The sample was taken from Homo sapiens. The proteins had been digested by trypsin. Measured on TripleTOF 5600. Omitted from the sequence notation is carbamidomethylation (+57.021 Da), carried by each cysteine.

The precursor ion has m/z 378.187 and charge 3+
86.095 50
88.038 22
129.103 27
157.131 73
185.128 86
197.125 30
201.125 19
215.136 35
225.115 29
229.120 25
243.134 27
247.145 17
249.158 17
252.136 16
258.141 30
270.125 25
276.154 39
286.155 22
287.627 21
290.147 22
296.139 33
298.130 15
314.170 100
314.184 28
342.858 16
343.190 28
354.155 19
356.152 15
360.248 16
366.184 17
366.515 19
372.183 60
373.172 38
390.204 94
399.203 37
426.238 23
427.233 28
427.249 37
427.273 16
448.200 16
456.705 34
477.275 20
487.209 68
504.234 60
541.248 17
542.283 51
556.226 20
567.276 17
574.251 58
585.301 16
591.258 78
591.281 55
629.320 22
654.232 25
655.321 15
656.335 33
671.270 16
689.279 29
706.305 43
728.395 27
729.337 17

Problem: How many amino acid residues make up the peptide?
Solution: It contains 10 residues.

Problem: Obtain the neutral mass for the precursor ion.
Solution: 1131.539 Da, found by subtracting 1.00728 from the m/z and multiplying the difference by 3.

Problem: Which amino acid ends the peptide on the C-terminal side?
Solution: Lysine (K).

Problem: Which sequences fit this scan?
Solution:
- ALELDSNNEK	99%

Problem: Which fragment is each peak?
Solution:
* 86.095 = imm(L/I)
* 88.038 = imm(D)
* 129.103 = y1-H2O
* 157.131 = a2
* 185.128 = b2
* 201.125 = int(LD-CO)
* 229.120 = int(LD)
* 243.134 = int(LE)
* 258.141 = y2-H2O
* 276.154 = y2
* 287.627 = y5-NH3++
* 296.139 = y5++
* 314.170 = b3
* 372.183 = parent-H2O+++
* 373.172 = y3-NH3
* 390.204 = y3
* 427.249 = b4
* 487.209 = y4-NH3
* 504.234 = y4
* 542.283 = b5
* 574.251 = y5-NH3
* 591.281 = y5
* 629.320 = b6
* 689.279 = y6-NH3
* 706.305 = y6

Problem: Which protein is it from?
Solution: Peptidyl-prolyl cis-trans isomerase FKBP4 (FKBP4, Q02790), residues 345 to 354.

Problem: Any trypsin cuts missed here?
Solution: Count: 0.

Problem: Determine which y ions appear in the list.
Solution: y2, y3, y4, y5 and y6.

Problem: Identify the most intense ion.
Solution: m/z 314.170 is b3: the first 3 residues (ALE), charge 1+.